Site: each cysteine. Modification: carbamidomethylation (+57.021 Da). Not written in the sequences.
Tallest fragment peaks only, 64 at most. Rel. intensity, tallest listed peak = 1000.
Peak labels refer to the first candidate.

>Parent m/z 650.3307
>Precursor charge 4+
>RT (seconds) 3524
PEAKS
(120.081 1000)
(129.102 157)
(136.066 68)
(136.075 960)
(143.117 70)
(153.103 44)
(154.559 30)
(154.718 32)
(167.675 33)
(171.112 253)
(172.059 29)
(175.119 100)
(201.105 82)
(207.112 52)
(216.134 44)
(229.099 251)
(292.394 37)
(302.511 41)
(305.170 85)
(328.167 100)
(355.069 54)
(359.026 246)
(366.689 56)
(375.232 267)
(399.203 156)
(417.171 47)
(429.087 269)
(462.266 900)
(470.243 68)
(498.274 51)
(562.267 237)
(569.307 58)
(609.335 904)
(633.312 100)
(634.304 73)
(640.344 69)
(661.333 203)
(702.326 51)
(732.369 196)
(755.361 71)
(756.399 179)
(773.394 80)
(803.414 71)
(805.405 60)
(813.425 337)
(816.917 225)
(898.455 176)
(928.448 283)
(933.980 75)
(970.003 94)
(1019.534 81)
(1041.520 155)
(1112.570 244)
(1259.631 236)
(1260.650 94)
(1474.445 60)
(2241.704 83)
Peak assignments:
- y1, 175.12
- y3, 375.23
- y4, 462.27
- y5, 609.34
- y5²⁺, 305.17
- y6, 756.40
- y7, 813.43
- y8, 928.45
- y9, 1041.52
- y10, 1112.57
- y11, 1259.63
- y14²⁺, 773.39
- y15²⁺, 816.92
- y16²⁺, 898.46
- y17²⁺, 933.98
- b2, 171.11
- b5, 562.27
- b6, 661.33
- b7, 732.37
- b8, 803.41
- b2-H2O, 153.10
- a2, 143.12
- internal PM-CO, 201.11
- internal SK, 216.13
- internal PM, 229.10
- internal PMV, 328.17
- internal PMVA, 399.20
- internal PMVAA, 470.24
- immonium F, 120.08
- immonium Y, 136.08
Ranking:
1. VAYPMVAAYSASKFALDGFFSSIR - 99%
Elemental formula: C122H180N28O33S
Theoretical neutral mass: 2597.2988 Da
Error: -2.0 ppm
Explained intensity: 79%
Cleavages seen: 17 of 23
Source protein: 11-beta-hydroxysteroid dehydrogenase 1 (HSD11B1, P28845)
Protein's organism: Homo sapiens
Order taken from the database: V1-A2, Y3-M5, A11-K13, S22-I23

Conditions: Source species: Homo sapiens. The proteins had been digested by trypsin. Fragmentation type: HCD.